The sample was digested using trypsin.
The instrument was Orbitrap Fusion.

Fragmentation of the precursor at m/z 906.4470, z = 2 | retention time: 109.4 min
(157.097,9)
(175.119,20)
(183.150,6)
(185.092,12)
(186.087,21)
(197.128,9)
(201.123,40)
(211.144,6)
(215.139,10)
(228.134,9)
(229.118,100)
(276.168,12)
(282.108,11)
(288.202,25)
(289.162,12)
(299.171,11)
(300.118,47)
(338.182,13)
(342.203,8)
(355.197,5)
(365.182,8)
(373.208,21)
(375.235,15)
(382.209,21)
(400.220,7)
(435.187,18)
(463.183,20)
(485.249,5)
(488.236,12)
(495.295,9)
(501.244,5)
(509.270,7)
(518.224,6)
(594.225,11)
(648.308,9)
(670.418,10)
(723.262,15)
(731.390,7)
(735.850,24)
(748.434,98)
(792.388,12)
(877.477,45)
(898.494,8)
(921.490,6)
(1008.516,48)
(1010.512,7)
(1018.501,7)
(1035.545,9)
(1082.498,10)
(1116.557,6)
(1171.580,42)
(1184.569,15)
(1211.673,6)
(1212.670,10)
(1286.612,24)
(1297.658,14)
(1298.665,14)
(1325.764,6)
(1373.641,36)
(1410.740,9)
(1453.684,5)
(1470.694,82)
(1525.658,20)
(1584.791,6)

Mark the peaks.
- 175.119: y1+
- 276.168: y2+
- 375.235: y3+
- 748.434: y6+
- 877.477: y7+
- 1008.516: y8+
- 1171.580: y9+
- 1286.612: y10+
- 1373.641: y11+
- 1470.694: y12+
- 735.850: y12++
- 792.388: y13++
- 229.118: b2+
- 342.203: b3+
- 201.123: a2+
- 157.097: internal PS-CO
- 183.150: internal LP-CO
- 185.092: internal PS
- 211.144: internal LP
- 282.108: internal PSD-H2O
- 300.118: internal PSD
- 463.183: internal PSDY
- 594.225: internal PSDYM
- 723.262: internal PSDYME

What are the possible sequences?
VELPSDYMEPYIVTR
Conf.: confident

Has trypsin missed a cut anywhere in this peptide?
No missed sites.